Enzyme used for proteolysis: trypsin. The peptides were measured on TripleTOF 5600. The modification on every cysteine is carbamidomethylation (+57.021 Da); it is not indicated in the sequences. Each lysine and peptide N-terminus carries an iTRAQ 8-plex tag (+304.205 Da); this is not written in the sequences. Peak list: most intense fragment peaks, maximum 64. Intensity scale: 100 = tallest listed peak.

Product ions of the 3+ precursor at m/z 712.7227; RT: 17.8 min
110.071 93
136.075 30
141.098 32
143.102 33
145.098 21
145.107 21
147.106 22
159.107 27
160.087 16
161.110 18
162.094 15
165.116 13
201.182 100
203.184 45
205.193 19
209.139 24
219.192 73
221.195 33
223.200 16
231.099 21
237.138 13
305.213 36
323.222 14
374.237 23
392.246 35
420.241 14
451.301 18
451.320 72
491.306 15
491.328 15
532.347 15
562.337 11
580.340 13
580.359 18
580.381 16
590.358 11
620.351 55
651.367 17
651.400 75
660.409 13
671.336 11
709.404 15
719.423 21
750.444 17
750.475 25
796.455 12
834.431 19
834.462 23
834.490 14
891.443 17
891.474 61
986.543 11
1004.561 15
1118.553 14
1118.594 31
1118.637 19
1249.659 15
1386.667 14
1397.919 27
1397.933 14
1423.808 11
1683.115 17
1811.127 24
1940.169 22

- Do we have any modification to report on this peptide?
  Yes, the peptide bears deamidation on N5.

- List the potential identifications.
  SVEVN(deam)GINMHVAEK
Est. probability: 0.99
Other possibilities: none found

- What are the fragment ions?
  y1 (451.320), y2 (580.359), y3 (651.400), y4 (750.475), b1 (392.246), b2 (491.306), b3 (620.351), b4 (719.423), b5 (834.462), b6 (891.474), b7 (1004.561), b8 (1118.594), b9 (1249.659), b7-18 (986.543), b13-18^2 (834.431), imm H (110.071), whole tag (305.213)

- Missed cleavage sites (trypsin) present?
  None.